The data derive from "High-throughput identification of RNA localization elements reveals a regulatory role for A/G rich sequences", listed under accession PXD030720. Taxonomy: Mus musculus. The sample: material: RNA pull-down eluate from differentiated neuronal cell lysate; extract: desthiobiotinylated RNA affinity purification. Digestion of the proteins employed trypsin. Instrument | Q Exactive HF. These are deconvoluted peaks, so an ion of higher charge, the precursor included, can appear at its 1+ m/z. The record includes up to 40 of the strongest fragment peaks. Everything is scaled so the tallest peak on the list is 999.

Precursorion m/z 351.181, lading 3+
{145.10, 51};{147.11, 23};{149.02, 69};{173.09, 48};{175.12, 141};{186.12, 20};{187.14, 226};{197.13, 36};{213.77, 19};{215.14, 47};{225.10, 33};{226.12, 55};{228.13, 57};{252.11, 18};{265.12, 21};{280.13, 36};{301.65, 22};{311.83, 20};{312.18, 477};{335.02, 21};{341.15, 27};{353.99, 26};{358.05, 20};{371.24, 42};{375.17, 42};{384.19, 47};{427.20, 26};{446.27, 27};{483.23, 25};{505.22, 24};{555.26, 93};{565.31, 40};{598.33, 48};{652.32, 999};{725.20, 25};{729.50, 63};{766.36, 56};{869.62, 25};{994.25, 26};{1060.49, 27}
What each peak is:
| m/z | ion |
|---|---|
| 175.12 | y1 +R |
| 312.18 | y2 +H |
| 427.20 | y3 +D |
| 555.26 | y4 +Q |
| 652.32 | y5 +P |
| 766.36 | y6 +N |
| 173.09 | b2 +AT |
| 375.17 | y6-NH3^2 |
| 145.10 | a2 |
| 187.14 | internal TI-CO |
| 197.13 | internal TI-H2O |
| 215.14 | internal TI |
| 226.12 | internal PQ |
| 228.13 | internal IN |
| 341.15 | internal PQD |
Proposed peptide: ATINPQDHR (prob. 99%)
Elemental formula: C43H70N16O15; Theoretical neutral mass: 1050.5207 Da; Matched intensity: 76%; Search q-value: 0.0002; Stretches of unproven order: A1-T2